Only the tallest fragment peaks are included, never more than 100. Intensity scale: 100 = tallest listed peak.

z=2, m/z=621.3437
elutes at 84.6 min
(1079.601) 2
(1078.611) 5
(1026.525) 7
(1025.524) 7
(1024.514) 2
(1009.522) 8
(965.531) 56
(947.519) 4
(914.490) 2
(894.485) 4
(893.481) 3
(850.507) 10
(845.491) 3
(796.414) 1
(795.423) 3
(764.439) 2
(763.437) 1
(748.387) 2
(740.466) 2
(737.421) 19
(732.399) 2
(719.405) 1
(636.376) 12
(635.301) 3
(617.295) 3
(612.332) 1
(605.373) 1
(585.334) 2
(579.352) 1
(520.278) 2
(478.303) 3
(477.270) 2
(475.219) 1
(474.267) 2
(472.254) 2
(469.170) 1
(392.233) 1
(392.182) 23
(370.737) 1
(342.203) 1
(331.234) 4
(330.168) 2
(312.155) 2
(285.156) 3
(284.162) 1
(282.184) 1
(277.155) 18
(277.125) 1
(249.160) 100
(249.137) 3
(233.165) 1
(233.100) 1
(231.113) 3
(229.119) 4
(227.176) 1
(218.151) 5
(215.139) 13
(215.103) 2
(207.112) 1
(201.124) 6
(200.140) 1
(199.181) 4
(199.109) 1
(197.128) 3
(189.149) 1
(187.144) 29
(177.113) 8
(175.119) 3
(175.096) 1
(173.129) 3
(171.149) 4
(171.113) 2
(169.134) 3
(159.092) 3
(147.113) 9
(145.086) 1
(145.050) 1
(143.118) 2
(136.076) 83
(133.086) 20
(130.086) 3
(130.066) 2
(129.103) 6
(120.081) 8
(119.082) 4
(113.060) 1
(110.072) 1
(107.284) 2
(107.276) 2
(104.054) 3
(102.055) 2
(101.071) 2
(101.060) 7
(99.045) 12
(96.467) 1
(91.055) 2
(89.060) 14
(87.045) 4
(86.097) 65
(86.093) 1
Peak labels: 249.16 a2 | 136.08 immonium Y | 86.10 immonium L/I | 965.53 y9 | 187.14 internal LT-CO | 392.18 b3 | 737.42 y7 | 277.16 b2 | 215.14 internal LT | 636.38 y6 | 850.51 y8 | 147.11 y1 | 120.08 immonium F | 201.12 y2-NH3 | 129.10 y1-H2O | 218.15 y2 | 1078.61 y10 | 947.52 y9-H2O | 229.12 internal ID | 331.23 y3 | 197.13 internal LT-H2O | 478.30 y4 | 130.09 y1-NH3 | 330.17 internal DLT | 474.27 y9-H2O++ | 312.16 internal DLT-H2O | 612.33 precursor-H2O++ | 200.14 y2-H2O | 579.35 y5 | 342.20 internal IDL | 719.41 y7-H2O
Leading candidate: YIDLTGTFLAK
Confidence: 99%
Next best: nothing close
Theoretical neutral mass: 1240.6703 Da | Precursor error: +2.0 ppm | Cleavages seen: 10 of 10

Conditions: Species listed for the study: Caenorhabditis briggsae and Pristionchus pacificus. Sample conditions: material: whole animals (gravid adults); genotype: wild type; treatment: IgG control (rabbit IgG); time: adult; extract: immunoprecipitation. Digested with trypsin. The peptide ions were fragmented by HCD; the mass spectrometer was Q Exactive Plus.